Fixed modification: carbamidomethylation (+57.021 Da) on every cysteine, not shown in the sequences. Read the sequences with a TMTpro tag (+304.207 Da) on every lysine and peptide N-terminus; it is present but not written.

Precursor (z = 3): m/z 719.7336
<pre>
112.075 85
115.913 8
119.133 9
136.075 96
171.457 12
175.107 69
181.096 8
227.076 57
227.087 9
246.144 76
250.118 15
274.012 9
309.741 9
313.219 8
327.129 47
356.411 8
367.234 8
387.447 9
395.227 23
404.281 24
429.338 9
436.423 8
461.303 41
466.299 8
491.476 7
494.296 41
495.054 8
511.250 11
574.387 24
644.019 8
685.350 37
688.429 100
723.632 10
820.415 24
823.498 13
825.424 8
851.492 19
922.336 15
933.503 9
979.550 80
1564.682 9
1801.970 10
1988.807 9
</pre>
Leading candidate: VGINYQPPTVVPGGDLAR
How sure: 0.90
Modified residues: only the fixed ones
Chemical formula: C91[13C]7H158N24[15N]2O28
Calculated monoisotopic mass: 2156.1914 Da
Error: -5.8 ppm
Cleavages seen: 6 of 17
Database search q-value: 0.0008
Taxon: Rattus norvegicus
Precursor neutral mass: 2156.179 Da
Residues whose order the peaks leave open: P7-R18
Fragment ions: 404.281: b1 +V | 461.303: b2 +G | 574.387: b3 +I | 688.429: b4 +N | 851.492: b5 +Y | 979.550: b6 +Q | 823.498: a5 | 327.129: internal PGGD | 395.227: internal PPTV | 494.296: internal PPTVV | 511.250: internal PGGDLA | 136.075: Imm-Y

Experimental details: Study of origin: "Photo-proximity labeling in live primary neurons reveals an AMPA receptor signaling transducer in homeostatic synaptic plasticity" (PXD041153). The sample material stems from Rattus norvegicus. Conditions of this sample: material: primary neurons. Enzymatic digestion was performed using trypsin. Run on Orbitrap Exploris 480. The software merged each recognised isotope cluster into one peak at charge 1.